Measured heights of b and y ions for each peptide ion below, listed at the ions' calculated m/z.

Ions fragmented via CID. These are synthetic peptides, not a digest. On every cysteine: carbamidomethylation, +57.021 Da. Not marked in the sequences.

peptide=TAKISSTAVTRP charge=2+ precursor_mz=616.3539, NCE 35
272.17(8%) (y2)
301.19(12%) (b3)
345.20(1%) (b7++)
366.21(1%) (y7++)
373.22(8%) (y3)
414.27(49%) (b4)
430.25(10%) (b9++)
466.26(1%) (y9++)
480.77(1%) (b10++)
501.30(12%) (b5)
530.31(58%) (y10++)
543.32(10%) (y5)
558.82(100%) (b11++)
565.83(12%) (y11++)
588.34(13%) (b6)
644.37(6%) (y6)
689.38(1%) (b7)
731.40(14%) (y7)
760.42(1%) (b8)
818.44(68%) (y8)
859.49(3%) (b9)
931.52(52%) (y9)
960.54(1%) (b10)
1116.64(1%) (b11)

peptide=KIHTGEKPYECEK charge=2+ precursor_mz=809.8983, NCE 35
379.25(9%) (b3)
436.19(20%) (y3)
480.29(11%) (b4)
537.31(4%) (b5)
570.26(4%) (y9++)
620.78(11%) (y10++)
666.36(23%) (b6)
672.32(4%) (b11++)
728.29(15%) (y5)
745.85(76%) (y12++)
794.45(26%) (b7)
825.34(100%) (y6)
953.44(20%) (y7)
1054.57(4%) (b9)
1082.48(2%) (y8)
1139.50(20%) (y9)
1183.61(20%) (b10)
1240.55(26%) (y10)
1343.64(2%) (b11)
1377.61(10%) (y11)
1472.68(3%) (b12)

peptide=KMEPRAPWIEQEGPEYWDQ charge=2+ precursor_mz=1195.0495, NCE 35
389.19(3%) (b3)
448.18(2%) (y3)
486.24(1%) (b4)
555.30(1%) (b9++)
611.25(3%) (y4)
619.82(1%) (b10++)
642.34(2%) (b5)
713.38(6%) (b6)
740.29(1%) (y5)
748.37(6%) (b12++)
776.88(3%) (b13++)
810.43(1%) (b7)
825.41(2%) (b14++)
837.34(8%) (y6)
889.93(6%) (b15++)
894.36(18%) (y7)
952.43(1%) (y15++)
971.46(20%) (b16++)
996.51(8%) (b8)
1000.96(23%) (y16++)
1023.41(5%) (y8)
1064.50(32%) (b17++)
1065.48(4%) (y17++)
1109.59(20%) (b9)
1122.01(100%) (b18++)
1131.00(20%) (y18++)
1151.46(10%) (y9)
1238.64(24%) (b10)
1280.51(4%) (y10)
1366.69(12%) (b11)
1393.59(3%) (y11)
1495.74(38%) (b12)
1552.76(13%) (b13)
1579.67(1%) (y12)
1649.81(1%) (b14)
1676.72(6%) (y13)
1747.76(2%) (y14)
1778.85(8%) (b15)
1903.86(1%) (y15)
1941.92(3%) (b16)

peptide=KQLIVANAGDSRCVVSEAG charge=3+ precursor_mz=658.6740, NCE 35
242.17(1%) (b4++)
257.16(1%) (b2)
276.12(1%) (y3)
327.22(1%) (b6++)
363.15(8%) (y4)
370.24(1%) (b3)
384.24(1%) (b7++)
419.76(1%) (b8++)
439.21(1%) (y8++)
448.27(1%) (b9++)
462.22(4%) (y5)
482.73(1%) (y9++)
483.33(1%) (b4)
505.79(1%) (b10++)
540.24(1%) (y10++)
549.30(1%) (b11++)
561.29(8%) (y6)
582.40(1%) (b5)
604.27(59%) (y12++)
627.35(4%) (b12++)
653.43(1%) (b6)
696.81(1%) (y14++)
707.37(2%) (b13++)
721.32(1%) (y7)
746.35(1%) (y15++)
756.90(28%) (b14++)
767.48(1%) (b7)
802.89(1%) (y16++)
806.44(100%) (b15++)
838.51(1%) (b8)
849.95(17%) (b16++)
859.43(1%) (y17++)
877.42(1%) (y8)
895.54(1%) (b9)
914.47(78%) (b17++)
923.46(2%) (y18++)
964.45(1%) (y9)
1010.56(1%) (b10)
1079.48(1%) (y10)
1097.59(1%) (b11)
1136.50(1%) (y11)
1207.54(1%) (y12)
1392.62(1%) (y14)

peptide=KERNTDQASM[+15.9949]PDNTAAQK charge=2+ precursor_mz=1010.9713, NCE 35
346.21(2%) (y3)
518.29(3%) (y5)
528.29(2%) (b4)
629.34(2%) (b5)
632.34(36%) (y6)
744.36(100%) (b6)
844.42(27%) (y8)
872.42(4%) (b7)
873.89(10%) (b16++)
882.40(24%) (y16++)
937.92(64%) (b17++)
943.46(13%) (b8)
946.92(55%) (y17++)
991.45(2%) (y9)
1030.49(5%) (b9)
1177.53(40%) (b10)
1277.58(35%) (y12)
1389.61(43%) (b12)
1675.73(4%) (b15)
1746.77(3%) (b16)

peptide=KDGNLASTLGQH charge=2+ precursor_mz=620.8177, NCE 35
244.13(7%) (b2)
284.14(3%) (y2)
300.16(1%) (b6++)
301.15(2%) (b3)
321.66(1%) (y6++)
341.16(24%) (y3)
357.18(2%) (y7++)
394.20(1%) (b8++)
413.72(1%) (y8++)
415.19(4%) (b4)
454.24(19%) (y4)
479.25(1%) (b10++)
499.26(2%) (y10++)
528.28(16%) (b5)
543.28(2%) (b11++)
555.29(24%) (y5)
556.77(5%) (y11++)
599.31(27%) (b6)
642.32(53%) (y6)
686.35(12%) (b7)
713.36(68%) (y7)
787.39(11%) (b8)
826.44(20%) (y8)
900.48(32%) (b9)
940.48(7%) (y9)
957.50(14%) (b10)
997.51(28%) (y10)
1085.56(100%) (b11)
1112.53(45%) (y11)

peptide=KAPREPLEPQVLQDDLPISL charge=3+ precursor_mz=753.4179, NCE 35
219.13(2%) (y2)
227.15(1%) (b4++)
291.67(1%) (b5++)
297.19(1%) (b3)
332.22(1%) (y3)
340.20(1%) (b6++)
396.74(1%) (b7++)
429.27(16%) (y4)
453.29(1%) (b4)
461.26(9%) (b8++)
509.79(1%) (b9++)
542.35(1%) (y5)
573.82(2%) (b10++)
582.34(1%) (b5)
623.35(11%) (b11++)
657.38(1%) (y6)
679.89(6%) (b12++)
743.92(3%) (b13++)
772.41(1%) (y7)
792.47(1%) (b7)
801.44(2%) (b14++)
858.95(7%) (b15++)
900.47(3%) (y8)
915.49(100%) (b16++)
921.52(1%) (b8)
964.02(3%) (b17++)
981.53(1%) (y17++)
1013.55(4%) (y9)
1018.57(1%) (b9)
1020.56(77%) (b18++)
1030.06(2%) (y18++)
1064.08(13%) (b19++)
1112.62(1%) (y10)
1146.63(1%) (b10)
1245.69(1%) (b11)
1337.73(3%) (y12)
1358.78(1%) (b12)
1466.77(1%) (y13)
1676.91(1%) (y15)
1716.89(1%) (b15)

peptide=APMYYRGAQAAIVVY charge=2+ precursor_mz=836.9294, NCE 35
281.15(3%) (y2)
300.14(1%) (b3)
380.22(4%) (y3)
420.20(1%) (b7++)
463.20(1%) (b4)
493.30(2%) (y4)
519.74(2%) (b9++)
524.30(7%) (y10++)
555.26(17%) (b10++)
564.34(2%) (y5)
590.78(21%) (b11++)
626.26(3%) (b5)
635.38(3%) (y6)
647.32(63%) (b12++)
687.36(6%) (y12++)
696.86(100%) (b13++)
746.39(51%) (b14++)
763.43(4%) (y7)
782.37(7%) (b6)
801.41(11%) (y14++)
839.39(1%) (b7)
891.49(1%) (y9)
910.42(2%) (b8)
1038.48(7%) (b9)
1047.59(2%) (y10)
1109.52(6%) (b10)
1180.56(8%) (b11)
1210.66(1%) (y11)
1293.64(18%) (b12)
1373.72(1%) (y12)
1392.71(8%) (b13)
1491.78(1%) (b14)
1504.76(1%) (y13)